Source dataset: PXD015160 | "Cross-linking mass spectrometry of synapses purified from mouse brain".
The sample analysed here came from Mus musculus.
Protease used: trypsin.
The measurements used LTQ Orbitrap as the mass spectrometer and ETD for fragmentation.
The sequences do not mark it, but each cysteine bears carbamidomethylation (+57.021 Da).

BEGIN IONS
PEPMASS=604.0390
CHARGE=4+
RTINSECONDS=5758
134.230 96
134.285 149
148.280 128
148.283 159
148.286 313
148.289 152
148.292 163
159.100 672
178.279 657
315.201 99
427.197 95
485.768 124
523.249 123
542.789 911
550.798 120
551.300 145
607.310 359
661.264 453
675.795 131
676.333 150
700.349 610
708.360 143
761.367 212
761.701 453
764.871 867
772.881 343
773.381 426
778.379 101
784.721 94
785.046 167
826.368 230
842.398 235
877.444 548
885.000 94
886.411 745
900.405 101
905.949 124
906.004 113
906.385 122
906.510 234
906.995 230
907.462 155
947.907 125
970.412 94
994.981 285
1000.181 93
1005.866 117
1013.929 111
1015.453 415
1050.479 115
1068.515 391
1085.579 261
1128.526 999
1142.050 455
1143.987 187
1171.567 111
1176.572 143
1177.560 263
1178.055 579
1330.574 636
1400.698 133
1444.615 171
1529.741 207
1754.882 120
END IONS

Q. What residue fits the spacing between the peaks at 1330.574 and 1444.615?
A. A gap of 114.041 fits asparagine (N), residue mass 114.043.

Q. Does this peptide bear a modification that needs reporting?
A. Yes. Mods: oxidation on M5.

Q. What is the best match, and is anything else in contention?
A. DFFSM[Oxidation]KPEWENLNQSNVRR
Conf.: very strong, 99%

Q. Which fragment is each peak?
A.
c18++	1128.526
z9++	542.789
z12++	764.871
c7	886.411
z1	159.100
c10	1330.574
z11++	700.349
z14++	877.444
z18+++ iso1	761.701
c5	661.264
c8	1015.453
z10++	607.310
z9+H	1085.579
z18+++	761.367
z12+H	1529.741
c11	1444.615
z11+H	1400.698
z8++	485.768
z14+H	1754.882
c17++	1050.479
c14++	900.405
z2	315.201
c3	427.197

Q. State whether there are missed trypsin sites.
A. The number of missed sites is 1: after R18.

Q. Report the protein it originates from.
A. Solute carrier family 12 member 5 (Slc12a5, Q91V14), residues 1053 to 1071.

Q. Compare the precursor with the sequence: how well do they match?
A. The calculated value is m/z 604.0393, and the resulting error is -0.5 ppm.

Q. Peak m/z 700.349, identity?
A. m/z 700.349 is identified as z11++, representing the last 11 residues (WENLNQSNVRR), charge 2+.